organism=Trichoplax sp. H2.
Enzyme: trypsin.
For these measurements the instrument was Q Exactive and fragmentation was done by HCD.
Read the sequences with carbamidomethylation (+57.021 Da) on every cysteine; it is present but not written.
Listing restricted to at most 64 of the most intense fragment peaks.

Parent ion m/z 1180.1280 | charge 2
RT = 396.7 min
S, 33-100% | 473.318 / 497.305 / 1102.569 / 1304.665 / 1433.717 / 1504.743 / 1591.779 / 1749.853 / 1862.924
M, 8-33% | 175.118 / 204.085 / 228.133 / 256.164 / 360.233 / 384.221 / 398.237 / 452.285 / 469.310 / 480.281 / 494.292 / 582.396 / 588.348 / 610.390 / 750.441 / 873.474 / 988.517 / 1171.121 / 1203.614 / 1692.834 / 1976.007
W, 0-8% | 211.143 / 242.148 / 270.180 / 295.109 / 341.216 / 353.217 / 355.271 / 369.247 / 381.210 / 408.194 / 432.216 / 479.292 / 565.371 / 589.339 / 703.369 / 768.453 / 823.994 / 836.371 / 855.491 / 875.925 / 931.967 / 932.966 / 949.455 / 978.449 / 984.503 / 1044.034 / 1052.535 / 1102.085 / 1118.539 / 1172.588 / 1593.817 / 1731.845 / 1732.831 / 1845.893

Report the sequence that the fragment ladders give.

Precursor: m/z 1180.1280; charge: 2+; neutral mass: 2358.241 Da.

y fragments, read from the C-terminus, starting with one water and one proton (19.018):
y1 175.118: +156.100 = R
y3 360.233: +185.115 = a gap, perhaps G + K
y4 473.318: +113.085 = L/I
y5 588.348: +115.030 = D
y6 703.369: +115.021 = D
y8 873.474: +170.105 = a gap, perhaps A + V, or G + L/I
y10 1102.569: +229.095 = a gap, perhaps Q + T
y11 1203.614: +101.045 = T
y12 1304.665: +101.051 = T
y13 1433.717: +129.052 = E
y14 1504.743: +71.026 = A
y15 1591.779: +87.036 = S
y16 1692.834: +101.055 = T
y17 1749.853: +57.019 = G
y18 1862.924: +113.071 = L/I
y19 1976.007: +113.083 = L/I
Remainder from the last y ion to MH+: 383.24 = residues left unassigned

b ladder, starting at 1.007 for a proton, read from the N-terminus:
b? 256.164: +255.157 = a gap, perhaps R + V
b? 384.221: +128.057 = Q
b? 497.305: +113.084 = L/I
b? 610.390: +113.085 = L/I
b? 768.453: +158.063 = a gap, perhaps A + S, or G + T
b? 855.491: +87.038 = S

Partial sequence: [255.157]QLLGTSAETT[229.095][170.105]DDL[185.115]R. L = Leu or Ile.

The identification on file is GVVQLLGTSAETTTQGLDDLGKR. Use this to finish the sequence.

255.157 = GVV (calculated 255.158)
229.095 = TQ (calculated 229.106)
170.105 = GL (calculated 170.106)
185.115 = GK (calculated 185.116)
Peptide mass: 2358.239 Da (calculated).

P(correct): 0.99
Fragment assignments: 1749.85 [y17]; 473.32 [y4]; 497.31 [b5]; 1591.78 [y15]; 1304.67 [y12]; 1504.74 [y14]; 1862.92 [y18]; 1102.57 [y10]; 1433.72 [y13]; 1171.12 [precursor-H2O²⁺]; 175.12 [y1]; 610.39 [b6]; 873.47 [y8]; 228.13 [internal VQ]; 588.35 [y5]; 1692.83 [y16]; 469.31 [a5]; 256.16 [b3]; 384.22 [b4]; 988.52 [y19²⁺]; 480.28 [b5-NH3]; 1203.61 [y11]; 1976.01 [y19]; 582.40 [a6]; 750.44 [b8-H2O]; 360.23 [y3]; 1732.83 [y17-NH3]; 242.15 [internal QL]; 1044.03 [y20-NH3²⁺]; 703.37 [y6]; 855.49 [b9]; 1731.85 [y17-H2O]; 931.97 [y18²⁺]; 1102.09 [y21²⁺]; 768.45 [b8]; 341.22 [internal VQL]; 1052.54 [y20²⁺]; 1845.89 [y18-NH3]; 479.29 [b5-H2O]; 984.50 [y9-NH3]